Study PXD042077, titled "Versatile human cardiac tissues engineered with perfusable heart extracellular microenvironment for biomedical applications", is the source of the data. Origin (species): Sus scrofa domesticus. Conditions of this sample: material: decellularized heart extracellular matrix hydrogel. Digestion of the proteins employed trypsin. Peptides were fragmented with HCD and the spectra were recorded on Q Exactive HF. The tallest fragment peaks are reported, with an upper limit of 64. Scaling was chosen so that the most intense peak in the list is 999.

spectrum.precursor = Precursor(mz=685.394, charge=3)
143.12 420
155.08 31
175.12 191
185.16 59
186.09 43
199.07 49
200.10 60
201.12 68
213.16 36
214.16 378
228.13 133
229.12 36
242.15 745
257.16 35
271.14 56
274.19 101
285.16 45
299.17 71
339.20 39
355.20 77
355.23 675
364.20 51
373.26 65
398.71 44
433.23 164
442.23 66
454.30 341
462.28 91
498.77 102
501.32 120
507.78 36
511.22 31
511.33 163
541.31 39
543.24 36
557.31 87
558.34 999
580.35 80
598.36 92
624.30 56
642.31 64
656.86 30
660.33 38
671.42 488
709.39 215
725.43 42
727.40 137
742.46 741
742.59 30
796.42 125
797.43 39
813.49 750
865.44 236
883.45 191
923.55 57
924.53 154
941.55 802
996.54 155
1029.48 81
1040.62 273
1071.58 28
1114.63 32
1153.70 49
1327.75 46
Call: [+57.0215]-IALVGSESSLVQAALGQVVR
ID confidence: medium, 70%
Could also be: anything else (very low, 30%)
Labelled peaks:
143.12 a1
175.12 y1
185.16 int. LV-CO
186.09 int. GQ
200.10 int. QA
201.12 int. SL
213.16 int. LV
214.16 a2
228.13 int. VQ
242.15 b2
257.16 y2-NH3
271.14 int. QAA
274.19 y2
285.16 int. GQV
299.17 int. VQA
355.23 b3
373.26 y3
454.30 b4
501.32 y4
511.33 b5
541.31 y5-NH3
558.34 y5
580.35 b6-H2O
598.36 b6
671.42 y6
709.39 b7-H2O
725.43 y7-NH3
727.40 b7
742.46 y7
796.42 b8-H2O
813.49 y8
883.45 b9-H2O
924.53 y9-NH3
941.55 y9
996.54 b10-H2O
1040.62 y10
1153.70 y11